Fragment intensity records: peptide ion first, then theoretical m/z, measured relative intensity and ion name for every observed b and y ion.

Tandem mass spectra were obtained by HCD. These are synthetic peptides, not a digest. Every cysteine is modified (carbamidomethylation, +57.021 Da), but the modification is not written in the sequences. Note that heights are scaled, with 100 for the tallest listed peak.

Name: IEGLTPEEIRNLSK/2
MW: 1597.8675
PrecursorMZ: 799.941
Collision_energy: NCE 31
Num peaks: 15
147.113 17 y_1
234.145 12 y_2
243.134 17 b_2
300.155 35 b_3
413.239 8 b_4
514.287 9 b_5
543.301 21 y_9++
593.825 20 y_10++
617.373 3 y_5
678.878 23 y_12++
730.457 7 y_6
743.399 14 y_13++
1085.595 100 y_9
1186.643 34 y_10
1356.748 14 y_12

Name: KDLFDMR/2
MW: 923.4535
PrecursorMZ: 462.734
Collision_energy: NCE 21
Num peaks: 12
175.119 2 y_1
244.129 7 b_2
306.159 100 y_2
341.173 1 y_5++
357.213 4 b_3
421.186 4 y_3
504.282 1 b_4
568.255 10 y_4
619.309 61 b_5
681.339 20 y_5
750.349 1 b_6
796.366 49 y_6

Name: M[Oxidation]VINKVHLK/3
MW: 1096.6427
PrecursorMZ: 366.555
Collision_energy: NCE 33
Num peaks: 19
147.113 68 y_1
199.132 25 y_3++
247.111 13 b_2
248.666 10 y_4++
260.197 59 y_2
301.670 3 b_5++
312.713 5 y_5++
351.204 18 b_6++
360.195 10 b_3
369.735 21 y_6++
397.256 100 y_3
426.277 11 y_7++
475.811 2 y_8++
496.324 45 y_4
602.333 24 b_5
624.419 22 y_5
701.401 19 b_6
738.462 30 y_6
851.546 1 y_7

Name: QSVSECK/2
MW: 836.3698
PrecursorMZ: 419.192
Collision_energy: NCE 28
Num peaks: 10
147.113 37 y_1
216.098 5 b_2
307.143 56 y_2
311.647 8 y_5++
315.166 1 b_3
436.186 13 y_3
523.218 100 y_4
622.286 27 y_5
691.272 2 b_6
709.319 15 y_6

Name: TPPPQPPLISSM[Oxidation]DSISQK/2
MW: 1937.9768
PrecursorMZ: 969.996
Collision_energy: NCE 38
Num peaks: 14
147.113 40 y_1
199.108 89 b_2
275.171 29 y_2
296.160 53 b_3
362.203 100 y_3
475.287 8 y_4
521.272 23 b_5
562.320 32 y_5
677.346 11 y_6
709.863 37 y_13++
870.945 30 y_16++
941.545 14 b_9
1321.667 7 y_12
1418.720 56 y_13

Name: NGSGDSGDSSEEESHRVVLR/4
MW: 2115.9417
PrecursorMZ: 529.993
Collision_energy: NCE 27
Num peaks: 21
172.072 33 b_2
418.558 10 y_10+++
433.770 11 y_7++
447.569 18 y_11+++
476.579 46 y_12+++
498.291 28 y_8++
514.922 18 y_13+++
533.929 50 y_14+++
562.812 94 y_9++
562.940 81 y_15+++
601.282 53 y_16+++
620.289 72 y_17+++
627.333 80 y_10++
649.300 55 y_18+++
668.307 56 y_19+++
670.849 100 y_11++
714.365 91 y_12++
771.879 50 y_13++
800.390 59 y_14++
843.906 49 y_15++
901.419 15 y_16++

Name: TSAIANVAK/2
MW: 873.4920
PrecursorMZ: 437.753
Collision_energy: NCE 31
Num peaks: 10
147.113 40 y_1
189.087 61 b_2
218.150 34 y_2
260.124 14 b_3
317.218 19 y_3
431.261 23 y_4
502.298 100 y_5
615.382 61 y_6
686.420 100 y_7
773.452 38 y_8